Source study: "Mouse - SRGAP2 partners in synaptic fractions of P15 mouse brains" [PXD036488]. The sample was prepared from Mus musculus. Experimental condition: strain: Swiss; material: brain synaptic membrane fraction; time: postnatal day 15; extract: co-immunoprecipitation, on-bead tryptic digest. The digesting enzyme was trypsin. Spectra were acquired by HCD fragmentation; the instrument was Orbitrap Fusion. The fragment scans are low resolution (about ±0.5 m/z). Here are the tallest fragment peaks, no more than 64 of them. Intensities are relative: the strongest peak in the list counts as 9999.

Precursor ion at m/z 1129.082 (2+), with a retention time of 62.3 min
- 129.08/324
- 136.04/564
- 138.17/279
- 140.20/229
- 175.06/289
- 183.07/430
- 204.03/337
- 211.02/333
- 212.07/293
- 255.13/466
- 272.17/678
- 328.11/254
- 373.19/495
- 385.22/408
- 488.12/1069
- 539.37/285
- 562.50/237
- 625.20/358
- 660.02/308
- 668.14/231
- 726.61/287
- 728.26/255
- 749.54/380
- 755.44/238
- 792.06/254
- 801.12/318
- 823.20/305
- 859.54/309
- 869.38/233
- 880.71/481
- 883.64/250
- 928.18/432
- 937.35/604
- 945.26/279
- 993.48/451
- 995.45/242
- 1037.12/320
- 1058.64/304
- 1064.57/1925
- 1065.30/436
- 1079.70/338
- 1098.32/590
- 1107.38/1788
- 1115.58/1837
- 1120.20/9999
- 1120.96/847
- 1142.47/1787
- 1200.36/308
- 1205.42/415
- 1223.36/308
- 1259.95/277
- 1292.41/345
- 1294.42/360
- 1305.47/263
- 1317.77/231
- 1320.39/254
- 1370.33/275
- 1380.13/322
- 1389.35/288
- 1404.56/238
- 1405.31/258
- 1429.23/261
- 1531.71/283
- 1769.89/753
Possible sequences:
#1 ESRDHTTLSDIYLNNIIPR (99%)
PTMs: none | Calculated monoisotopic mass: 2256.1499 Da | Explained intensity: 54% | Bond coverage: 9 of 18 | Source protein: SLIT-ROBO Rho GTPase-activating protein 2 (Srgap2, Q91Z67) | Residues: 109-127 | Order taken from the database: S2-R3, T6-L8, S9-D10, I11-I16
Ion assignments: 175.06 -> y1, 272.17 -> y2, 385.22 -> y3, 1115.58 -> y9, 1317.77 -> y11, 1769.89 -> y15, 1064.57 -> y18^2, 373.19 -> b3, 488.12 -> b4, 625.20 -> b5, 1142.47 -> b10, 255.13 -> y2-17, 1120.20 -> precursor-18^2, 136.04 -> imm Y